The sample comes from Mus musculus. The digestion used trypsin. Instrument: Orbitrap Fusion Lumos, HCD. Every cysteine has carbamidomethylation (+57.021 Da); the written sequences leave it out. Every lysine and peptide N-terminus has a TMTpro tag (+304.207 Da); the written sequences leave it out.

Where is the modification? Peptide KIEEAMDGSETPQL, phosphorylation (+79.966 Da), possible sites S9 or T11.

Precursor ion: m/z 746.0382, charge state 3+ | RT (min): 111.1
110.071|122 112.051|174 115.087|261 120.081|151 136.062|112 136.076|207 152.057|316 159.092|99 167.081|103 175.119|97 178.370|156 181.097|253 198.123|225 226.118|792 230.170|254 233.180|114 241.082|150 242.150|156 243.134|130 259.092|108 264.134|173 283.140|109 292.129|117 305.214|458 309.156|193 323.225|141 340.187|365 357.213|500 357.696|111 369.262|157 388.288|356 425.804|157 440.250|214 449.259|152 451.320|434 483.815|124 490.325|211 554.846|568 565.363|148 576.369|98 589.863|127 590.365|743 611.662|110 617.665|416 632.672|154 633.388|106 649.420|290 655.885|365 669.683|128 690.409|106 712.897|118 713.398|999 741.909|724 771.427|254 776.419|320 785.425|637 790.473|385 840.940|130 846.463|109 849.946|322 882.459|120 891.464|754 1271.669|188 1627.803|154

So it is T11: KIEEAMDGSET[Phospho]PQL. T11 accounts for b9++ at 785.425 and b10++ at 849.946, which S9 cannot do.

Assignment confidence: fairly high, 90%
Alternative assignments: KIEEAMDGS[Phospho]ETPQL: very low, 5%
Ions assigned for the leading candidate:
int PQ-CO: 198.123
int PQ: 226.118
int EE-H2O: 241.082
y2-H2O: 242.150
y2-NH3: 243.134
int EE: 259.092
intact tag: 305.214
y3-NH3: 340.187
y3: 357.213
b1++: 369.262
b2++: 425.804
y4-H3PO4: 440.250
b3++: 490.325
b4++: 554.846
b5++: 590.365
b6++: 655.885
b7++: 713.398
b8++: 741.909
b9-H2O++: 776.419
b9++: 785.425
b10-H2O++: 840.940
b10++: 849.946
b11-H3PO4++: 891.464